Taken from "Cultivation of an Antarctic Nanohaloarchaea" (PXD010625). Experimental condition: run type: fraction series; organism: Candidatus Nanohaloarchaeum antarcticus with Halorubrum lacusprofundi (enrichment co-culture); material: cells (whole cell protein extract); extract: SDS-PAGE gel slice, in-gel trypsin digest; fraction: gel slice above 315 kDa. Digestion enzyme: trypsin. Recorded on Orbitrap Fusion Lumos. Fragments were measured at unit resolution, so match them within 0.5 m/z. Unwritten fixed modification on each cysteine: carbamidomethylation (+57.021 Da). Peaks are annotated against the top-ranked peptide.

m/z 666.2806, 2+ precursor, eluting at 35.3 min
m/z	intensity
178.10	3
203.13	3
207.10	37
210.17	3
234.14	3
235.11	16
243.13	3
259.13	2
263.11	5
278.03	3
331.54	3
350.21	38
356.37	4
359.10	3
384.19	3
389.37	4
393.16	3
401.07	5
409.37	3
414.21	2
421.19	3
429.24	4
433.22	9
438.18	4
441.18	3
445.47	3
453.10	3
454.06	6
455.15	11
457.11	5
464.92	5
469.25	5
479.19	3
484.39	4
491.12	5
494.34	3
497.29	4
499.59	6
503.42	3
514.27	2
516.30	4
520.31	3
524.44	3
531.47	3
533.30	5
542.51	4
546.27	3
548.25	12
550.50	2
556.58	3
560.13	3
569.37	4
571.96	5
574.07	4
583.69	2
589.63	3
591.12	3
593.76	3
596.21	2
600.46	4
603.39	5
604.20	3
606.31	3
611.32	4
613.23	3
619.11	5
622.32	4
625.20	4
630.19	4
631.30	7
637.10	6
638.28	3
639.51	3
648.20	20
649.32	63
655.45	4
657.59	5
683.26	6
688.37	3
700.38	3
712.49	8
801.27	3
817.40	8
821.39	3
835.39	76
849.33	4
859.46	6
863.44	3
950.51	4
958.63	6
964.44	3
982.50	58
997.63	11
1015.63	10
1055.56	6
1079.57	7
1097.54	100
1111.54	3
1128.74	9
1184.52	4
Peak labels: 207.10 = a2, 235.11 = b2, 259.13 = y2-H2O, 350.21 = b3, 433.22 = y3, 469.25 = a4, 479.19 = b4-H2O, 497.29 = b4, 548.25 = y4, 631.30 = y5-H2O, 649.32 = y5, 683.26 = b5, 817.40 = y6-H2O, 835.39 = y6, 964.44 = y7-H2O, 982.50 = y7, 1055.56 = b8, 1079.57 = y8-H2O, 1097.54 = y8, 1184.52 = b9
Proposed peptide: SFDFWTDREE, confident, 99%
Monoisotopic mass: 1330.5466 Da; Share of listed intensity explained: 58%; Order not shown by the fragments: S1-F2